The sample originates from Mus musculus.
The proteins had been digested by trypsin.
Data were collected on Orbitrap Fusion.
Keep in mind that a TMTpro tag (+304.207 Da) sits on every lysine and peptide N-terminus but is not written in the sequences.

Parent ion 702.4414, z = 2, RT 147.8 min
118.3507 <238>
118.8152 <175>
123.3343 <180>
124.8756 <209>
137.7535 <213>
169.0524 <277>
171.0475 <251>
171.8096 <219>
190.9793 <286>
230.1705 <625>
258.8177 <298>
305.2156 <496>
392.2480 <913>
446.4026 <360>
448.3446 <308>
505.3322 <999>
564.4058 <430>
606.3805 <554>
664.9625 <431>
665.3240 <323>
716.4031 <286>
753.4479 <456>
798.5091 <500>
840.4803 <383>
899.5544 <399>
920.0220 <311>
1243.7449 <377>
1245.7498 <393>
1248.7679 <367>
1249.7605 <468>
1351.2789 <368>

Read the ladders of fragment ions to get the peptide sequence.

Given a precursor m/z of 702.4414 and a charge of 2+, the neutral mass equals 1402.868 Da.

y ladder as read from the C-terminus, with water plus a proton (19.018) as the base:
y2 564.4058: +545.3880 = maybe K(+304.21) + L/I; order not shown
y4 798.5091: +234.1033 = maybe A + Y, or F + S, or H + P; order not shown
y5 899.5544: +101.0453 = T
Intact peptide (MH+) less the final y ion: 504.32 = maybe L/I + S, or T + V, after taking off the terminal +304.21; order not shown

b series (read from the N-terminus; start 1.007, a proton):
b1 392.2480: +391.2407 = S with the terminal +304.21
b2 505.3322: +113.0842 = L/I
b3 606.3805: +101.0483 = T
b4 753.4479: +147.0674 = F
b5 840.4803: +87.0324 = S
Last b -> MH+ - H2O (whole peptide): 545.38 = maybe K(+304.21) + L/I; order not shown

That gives SLTFS[545.3880 Da]; these steps do not settle the rest. Read L as L or I.

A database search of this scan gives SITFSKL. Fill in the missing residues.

545.3880 = K(tmtpro)L (calculated 545.386)
Whole peptide: calculated 1402.868 Da, measured 1402.868.

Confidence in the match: very strong, 98%
What each peak is: 305.2156 [whole tag] | 392.2480 [b1] | 505.3322 [b2] | 564.4058 [y2] | 606.3805 [b3] | 753.4479 [b4] | 798.5091 [y4] | 840.4803 [b5] | 899.5544 [y5]